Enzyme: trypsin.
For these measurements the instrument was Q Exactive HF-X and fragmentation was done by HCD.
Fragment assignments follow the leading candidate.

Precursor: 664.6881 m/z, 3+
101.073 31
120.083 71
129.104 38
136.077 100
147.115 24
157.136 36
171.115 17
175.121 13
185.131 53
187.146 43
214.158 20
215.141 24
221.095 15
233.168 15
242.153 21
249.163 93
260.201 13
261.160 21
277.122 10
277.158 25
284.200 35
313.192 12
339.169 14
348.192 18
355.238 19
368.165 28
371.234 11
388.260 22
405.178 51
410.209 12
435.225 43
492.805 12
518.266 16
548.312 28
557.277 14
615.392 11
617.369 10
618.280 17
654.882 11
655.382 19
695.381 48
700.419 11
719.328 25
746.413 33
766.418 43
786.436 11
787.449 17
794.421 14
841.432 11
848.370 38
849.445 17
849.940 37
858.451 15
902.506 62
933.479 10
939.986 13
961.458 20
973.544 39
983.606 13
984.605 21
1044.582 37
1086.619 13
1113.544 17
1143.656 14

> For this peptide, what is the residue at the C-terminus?
Lysine (K)

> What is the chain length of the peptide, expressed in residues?
Number of residues: 17.

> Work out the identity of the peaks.
101.073 (imm. Q) | 120.083 (imm. F) | 129.104 (y1-18) | 136.077 (imm. Y) | 147.115 (y1) | 249.163 (a2) | 261.160 (y2) | 277.158 (b2) | 348.192 (y3) | 435.225 (y4) | 548.312 (y5) | 557.277 (b9(2+)) | 695.381 (y6) | 766.418 (y7) | 794.421 (y14(2+)) | 849.445 (y15-18(2+)) | 849.940 (y15-17(2+)) | 858.451 (y15(2+)) | 939.986 (y16(2+)) | 1113.544 (b9)

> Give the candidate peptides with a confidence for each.
1. LYQLDHTQNLAFLSSNK: 0.99
Probable second peptide in the scan: AIVAAGVEEVTIR/2 at m/z 664.39, with 175.121 (y1) | 185.131 (b2) | 284.200 (b3) | 355.238 (b4) | 617.369 (y5) | 746.413 (y6) | 902.506 (y8) | 973.544 (y9) | 1044.582 (y10) | 1143.656 (y11)